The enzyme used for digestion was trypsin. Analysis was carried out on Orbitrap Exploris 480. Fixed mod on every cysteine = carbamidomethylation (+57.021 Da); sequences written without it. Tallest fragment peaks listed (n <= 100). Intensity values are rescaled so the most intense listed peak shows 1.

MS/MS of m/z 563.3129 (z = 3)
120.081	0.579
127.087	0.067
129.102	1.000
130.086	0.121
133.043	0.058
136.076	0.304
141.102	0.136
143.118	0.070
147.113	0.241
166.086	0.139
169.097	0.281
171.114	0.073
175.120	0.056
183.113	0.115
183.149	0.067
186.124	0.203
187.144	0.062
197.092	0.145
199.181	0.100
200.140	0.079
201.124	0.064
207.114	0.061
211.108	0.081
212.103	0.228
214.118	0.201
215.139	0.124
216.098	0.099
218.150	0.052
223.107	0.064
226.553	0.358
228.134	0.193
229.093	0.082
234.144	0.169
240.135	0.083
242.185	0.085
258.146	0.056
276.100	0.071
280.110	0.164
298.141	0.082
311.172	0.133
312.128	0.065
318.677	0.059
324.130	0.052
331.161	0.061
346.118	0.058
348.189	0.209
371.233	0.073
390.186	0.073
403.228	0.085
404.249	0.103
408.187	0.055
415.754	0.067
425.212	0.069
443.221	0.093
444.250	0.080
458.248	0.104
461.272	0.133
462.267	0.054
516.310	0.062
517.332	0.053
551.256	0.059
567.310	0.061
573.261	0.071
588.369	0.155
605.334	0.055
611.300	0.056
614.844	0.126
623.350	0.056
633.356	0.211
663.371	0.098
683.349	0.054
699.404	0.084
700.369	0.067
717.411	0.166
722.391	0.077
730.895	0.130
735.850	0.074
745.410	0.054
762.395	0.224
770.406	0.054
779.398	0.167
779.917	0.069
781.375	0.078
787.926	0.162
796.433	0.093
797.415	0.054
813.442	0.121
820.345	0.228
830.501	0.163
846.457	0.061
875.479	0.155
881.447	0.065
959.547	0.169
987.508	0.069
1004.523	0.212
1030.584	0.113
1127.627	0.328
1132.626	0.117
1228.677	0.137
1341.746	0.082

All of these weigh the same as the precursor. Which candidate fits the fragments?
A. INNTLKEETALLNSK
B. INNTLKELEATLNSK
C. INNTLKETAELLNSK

Best fit: B
Matched b and y ions: 13 for A, 15 for B and 13 for C.

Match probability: 99%
Annotation:
ion	m/z
y1-H2O	129.102
y1-NH3	130.086
y1	147.113
y3-NH3²⁺	166.086
a2	200.140
b2-NH3	211.108
b2	228.134
y2	234.144
y3-NH3	331.161
y3	348.189
b4-H2O	425.212
b4	443.221
y4-NH3	444.250
y4	461.272
b11-H2O²⁺	605.334
y11-NH3²⁺	614.844
y11²⁺	623.350
y6	633.356
y13-NH3²⁺	722.391
y13²⁺	730.895
y7	762.395
y14-NH3²⁺	779.398
y14²⁺	787.926
b7-NH3	796.433
b7	813.442
y8	875.479
y9-NH3	987.508
y9	1004.523
y10	1132.626
y11-NH3	1228.677